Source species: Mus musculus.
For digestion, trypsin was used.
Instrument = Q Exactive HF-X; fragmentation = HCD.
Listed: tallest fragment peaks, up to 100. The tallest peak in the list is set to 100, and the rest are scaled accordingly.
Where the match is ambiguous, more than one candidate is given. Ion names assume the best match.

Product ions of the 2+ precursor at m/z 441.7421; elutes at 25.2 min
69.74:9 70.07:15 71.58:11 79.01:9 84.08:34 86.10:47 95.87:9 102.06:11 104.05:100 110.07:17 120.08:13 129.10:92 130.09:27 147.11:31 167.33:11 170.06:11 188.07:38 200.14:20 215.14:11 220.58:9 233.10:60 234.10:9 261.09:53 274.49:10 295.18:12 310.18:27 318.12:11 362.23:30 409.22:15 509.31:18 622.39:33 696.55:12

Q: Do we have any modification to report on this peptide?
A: No reportable modification.

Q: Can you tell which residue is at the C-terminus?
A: Lysine, i.e. K.

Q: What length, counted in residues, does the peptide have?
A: The peptide has 7 residues.

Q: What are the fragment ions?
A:
| m/z | ion |
|---|---|
| 147.11 | y1 |
| 310.18 | y2 |
| 509.31 | y4 |
| 622.39 | y5 |
| 261.09 | b2 |
| 129.10 | y1-18 |
| 130.09 | y1-17 |
| 233.10 | a2 |
| 200.14 | int AK |
| 84.08 | Imm-K-17 |
| 86.10 | Imm-L/I |
| 102.06 | Imm-E |
| 104.05 | Imm-M |

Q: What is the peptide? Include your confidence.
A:
1) MELAKYK (confidence 95%)

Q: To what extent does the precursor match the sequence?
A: m/z (calc) = 441.7413; error = +1.8 ppm.

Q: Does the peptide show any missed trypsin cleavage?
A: Missed after K5; count 1.